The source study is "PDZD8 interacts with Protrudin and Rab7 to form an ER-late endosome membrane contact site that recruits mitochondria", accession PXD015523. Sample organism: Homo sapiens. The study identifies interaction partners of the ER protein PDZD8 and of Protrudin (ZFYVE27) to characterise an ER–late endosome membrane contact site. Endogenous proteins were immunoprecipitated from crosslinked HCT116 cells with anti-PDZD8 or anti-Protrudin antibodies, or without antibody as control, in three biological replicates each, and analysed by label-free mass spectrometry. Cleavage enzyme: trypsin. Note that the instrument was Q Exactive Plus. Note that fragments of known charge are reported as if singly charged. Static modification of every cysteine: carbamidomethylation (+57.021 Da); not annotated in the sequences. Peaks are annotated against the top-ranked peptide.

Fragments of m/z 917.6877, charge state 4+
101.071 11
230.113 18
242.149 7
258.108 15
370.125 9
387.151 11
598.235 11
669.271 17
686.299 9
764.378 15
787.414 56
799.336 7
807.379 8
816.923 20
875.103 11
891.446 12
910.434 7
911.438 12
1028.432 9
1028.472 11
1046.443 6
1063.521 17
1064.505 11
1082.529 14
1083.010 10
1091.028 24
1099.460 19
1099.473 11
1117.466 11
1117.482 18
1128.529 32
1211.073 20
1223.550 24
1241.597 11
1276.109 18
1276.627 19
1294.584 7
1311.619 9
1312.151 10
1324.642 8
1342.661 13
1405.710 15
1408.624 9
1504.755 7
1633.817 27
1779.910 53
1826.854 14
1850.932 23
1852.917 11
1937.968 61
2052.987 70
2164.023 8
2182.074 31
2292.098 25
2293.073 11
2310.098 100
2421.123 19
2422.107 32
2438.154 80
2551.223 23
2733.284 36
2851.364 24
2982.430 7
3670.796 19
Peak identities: 101.071 a1 | 230.113 a2 | 242.149 internal LQ | 258.108 b2 | 370.125 b3-NH3 | 387.151 b3 | 598.235 b5-NH3 | 669.271 b6-NH3 | 686.299 b6 | 799.336 b7-H2O | 816.923 y16++ | 1028.432 b9-H2O | 1046.443 b9 | 1082.529 y21-NH3++ | 1091.028 y21++ | 1099.473 b10-H2O | 1117.482 b10 | 1211.073 y23-NH3++ | 1276.109 y24++ | 1405.710 y13 | 1504.755 y14 | 1779.910 y17 | 1850.932 y18 | 1937.968 y19 | 2052.987 y20 | 2164.023 y21-NH3 | 2292.098 y22-H2O | 2293.073 y22-NH3 | 2310.098 y22 | 2421.123 y23-NH3 | 2422.107 y23-NH3 isotope | 2438.154 y23 | 2551.223 y24 | 2733.284 y26-NH3 | 2851.364 y27 | 2982.430 y28
Interpretation: QEELDAMTQALQEQDSAFGAVHAQM(ox)HAAVGQLGR(me)
Conf.: doubtful, 30%
Also possible: anything else (leaning, 70%)